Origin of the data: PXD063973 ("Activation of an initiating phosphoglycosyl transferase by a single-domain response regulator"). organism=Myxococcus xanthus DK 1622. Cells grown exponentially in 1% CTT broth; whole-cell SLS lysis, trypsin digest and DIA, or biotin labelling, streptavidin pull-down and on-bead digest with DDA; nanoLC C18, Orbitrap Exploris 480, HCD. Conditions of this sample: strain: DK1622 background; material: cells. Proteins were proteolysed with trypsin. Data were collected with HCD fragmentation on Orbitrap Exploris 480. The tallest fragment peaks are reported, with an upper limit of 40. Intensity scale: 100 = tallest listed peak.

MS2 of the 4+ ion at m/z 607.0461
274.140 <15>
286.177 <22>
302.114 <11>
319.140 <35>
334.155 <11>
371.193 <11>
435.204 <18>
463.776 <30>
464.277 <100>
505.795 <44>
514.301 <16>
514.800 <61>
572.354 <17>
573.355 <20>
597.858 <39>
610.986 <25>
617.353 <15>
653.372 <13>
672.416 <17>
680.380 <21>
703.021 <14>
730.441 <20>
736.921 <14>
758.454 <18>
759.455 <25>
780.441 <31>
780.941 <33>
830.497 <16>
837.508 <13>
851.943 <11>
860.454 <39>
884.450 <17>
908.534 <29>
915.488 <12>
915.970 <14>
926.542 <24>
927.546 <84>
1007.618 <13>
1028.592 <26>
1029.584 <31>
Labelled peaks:
* 653.37 = y5
* 837.51 = y7 +AI
* 908.53 = y8 +A
* 1007.62 = y9 +V
* 680.38 = y12++ +NTH
* 736.92 = y13++ +L
* 780.44 = y14++ +S
* 860.45 = y15++ +C(cam)
* 703.02 = y19+++
* 319.14 = b3 +NGF
* 851.94 = y15-NH3++
* 915.49 = y16-H2O++
* 915.97 = y16-NH3++
* 302.11 = b3-NH3
* 780.94 = y14++ isotope
First choice: NGFSGDQC(cam)SLNTHVAAIEHIVR
Confidence: 0.90
Modified residues: carbamidomethylation on C8
Elemental formula: C102H161N33O34S
Calculated mass: 2424.1604 Da
Precursor error: -2.1 ppm
Explained intensity: 30%
Species: Myxococcus xanthus
Order not fixed by the main ion series: N1-F3, S4-Q7, N11-H13, A16-I17, E18-R22